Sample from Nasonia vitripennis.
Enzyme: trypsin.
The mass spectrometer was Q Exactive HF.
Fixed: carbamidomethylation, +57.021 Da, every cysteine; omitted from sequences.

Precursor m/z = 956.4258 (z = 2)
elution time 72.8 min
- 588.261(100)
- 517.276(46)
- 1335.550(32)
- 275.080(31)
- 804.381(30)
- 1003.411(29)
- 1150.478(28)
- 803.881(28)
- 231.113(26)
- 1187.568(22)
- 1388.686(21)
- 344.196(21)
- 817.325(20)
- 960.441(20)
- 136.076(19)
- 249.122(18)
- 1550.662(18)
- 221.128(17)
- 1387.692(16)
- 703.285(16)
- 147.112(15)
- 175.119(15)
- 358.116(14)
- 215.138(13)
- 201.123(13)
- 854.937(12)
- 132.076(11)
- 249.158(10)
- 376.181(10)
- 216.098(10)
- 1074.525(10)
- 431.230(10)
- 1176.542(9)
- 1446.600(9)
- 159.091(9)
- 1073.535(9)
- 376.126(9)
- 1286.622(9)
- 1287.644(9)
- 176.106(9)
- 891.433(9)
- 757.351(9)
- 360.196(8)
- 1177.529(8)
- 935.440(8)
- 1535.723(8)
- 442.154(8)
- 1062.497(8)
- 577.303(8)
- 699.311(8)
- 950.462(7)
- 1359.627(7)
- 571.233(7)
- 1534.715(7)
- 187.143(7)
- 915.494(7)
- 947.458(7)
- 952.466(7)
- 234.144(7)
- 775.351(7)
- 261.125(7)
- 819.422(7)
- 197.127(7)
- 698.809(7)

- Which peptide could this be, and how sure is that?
  FTLSQGQFWNDPDNDK (prob. 99%)

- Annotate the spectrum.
  147.112 y(1)
159.091 W immonium
187.143 internal TL-CO
197.127 internal TL-H2O
201.123 internal LS
215.138 internal TL
216.098 internal SQ
221.128 a(2)
231.113 b(2)-H2O
249.122 b(2)
344.196 b(3)-H2O
376.181 y(3)
431.230 b(4)-H2O
442.154 internal NDPD
571.233 y(5)-NH3
577.303 b(5)
588.261 y(5)
703.285 y(6)
817.325 y(7)
891.433 b(8)-H2O
1003.411 y(8)
1150.478 y(9)
1335.550 y(11)
1446.600 y(12)-NH3
1550.662 y(13)
Likely interfering peptide: NCTFTVNLGQEEPWSK/2 at m/z 955.45, with y(2) 234.144, b(2) 275.080, b(3) 376.126, y(4) 517.276, y(8) 960.441, y(10) 1187.568